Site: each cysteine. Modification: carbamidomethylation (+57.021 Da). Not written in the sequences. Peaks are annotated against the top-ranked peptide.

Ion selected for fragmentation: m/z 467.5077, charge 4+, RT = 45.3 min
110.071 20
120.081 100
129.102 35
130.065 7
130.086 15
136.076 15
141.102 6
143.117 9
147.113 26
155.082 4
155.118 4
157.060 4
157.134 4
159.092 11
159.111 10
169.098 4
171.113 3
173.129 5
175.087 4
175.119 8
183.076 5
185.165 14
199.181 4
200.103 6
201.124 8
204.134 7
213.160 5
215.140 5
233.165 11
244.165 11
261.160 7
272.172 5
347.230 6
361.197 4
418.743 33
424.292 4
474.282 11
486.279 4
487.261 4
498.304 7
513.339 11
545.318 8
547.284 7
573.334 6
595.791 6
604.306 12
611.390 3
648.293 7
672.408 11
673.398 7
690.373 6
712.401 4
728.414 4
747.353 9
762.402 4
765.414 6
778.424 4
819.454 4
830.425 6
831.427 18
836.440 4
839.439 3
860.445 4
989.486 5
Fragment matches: 110.071 [imm(H)] | 120.081 [imm(F)] | 129.102 [y1-H2O] | 130.086 [y1-NH3] | 147.113 [y1] | 347.230 [y3] | 424.292 [b4-H2O] | 513.339 [b5] | 547.284 [y10^2] | 595.791 [y11-NH3^2] | 604.306 [y11^2] | 712.401 [y6]
Putative peptide: KVITAFND[-18.0106]GLNHLDSLK
Reliability: very weak
Lower-ranked matches: none
Measured neutral mass: 1866.002 Da

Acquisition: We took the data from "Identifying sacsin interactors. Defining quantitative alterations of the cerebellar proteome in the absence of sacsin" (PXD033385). The study covers Homo sapiens and Mus musculus. Mouse cerebellum lysed in 8 M urea, in-solution trypsin digestion, label-free nLC-ESI-MS/MS on Orbitrap Exploris 480; sacsin immunoprecipitation eluates from differentiated SH-SY5Y cells analysed on Q Exactive HF. The protease used was trypsin. Fragmented by HCD.